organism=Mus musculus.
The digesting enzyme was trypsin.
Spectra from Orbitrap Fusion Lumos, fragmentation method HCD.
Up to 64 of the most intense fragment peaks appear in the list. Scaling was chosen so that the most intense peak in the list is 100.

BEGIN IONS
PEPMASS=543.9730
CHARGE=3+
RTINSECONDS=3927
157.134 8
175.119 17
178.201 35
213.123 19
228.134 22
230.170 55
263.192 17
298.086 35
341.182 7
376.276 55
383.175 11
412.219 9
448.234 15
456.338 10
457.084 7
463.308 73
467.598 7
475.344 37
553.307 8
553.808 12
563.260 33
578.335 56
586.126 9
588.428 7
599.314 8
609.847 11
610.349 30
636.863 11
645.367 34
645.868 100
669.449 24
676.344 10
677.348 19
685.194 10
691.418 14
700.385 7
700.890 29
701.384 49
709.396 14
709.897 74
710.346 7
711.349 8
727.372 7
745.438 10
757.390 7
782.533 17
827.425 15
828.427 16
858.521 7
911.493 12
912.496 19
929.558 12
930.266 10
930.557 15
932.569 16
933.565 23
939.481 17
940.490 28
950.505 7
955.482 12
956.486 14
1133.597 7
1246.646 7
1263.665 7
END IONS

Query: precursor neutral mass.
It is 1628.897 Da, since (m/z − 1.00728) × 3 gives that value.

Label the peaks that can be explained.
376.28,y1 +K[+229.1629]
463.31,y2 +S
578.34,y3 +D
691.42,y4 +L
553.31,y7^2 +REE
609.85,y8^2 +L
645.37,y9^2 +A
709.40,y10^2 +Q
213.12,b2 +[+42.0106]-AV
341.18,b3 +Q
412.22,b4 +A
939.48,b8
700.39,y10-H2O^2
911.49,a8
230.17,whole tag

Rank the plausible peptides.
[+42.0106]-AVQALREELDSK[+229.1629]
Confidence: 99%

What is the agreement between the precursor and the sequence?
Theoretical m/z 543.9718; mass error +2.2 ppm.

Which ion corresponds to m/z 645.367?
Peak m/z 645.367 -> y9^2: the last 9 residues (ALREELDSK), charge 2+.

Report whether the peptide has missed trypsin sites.
1, located after R6.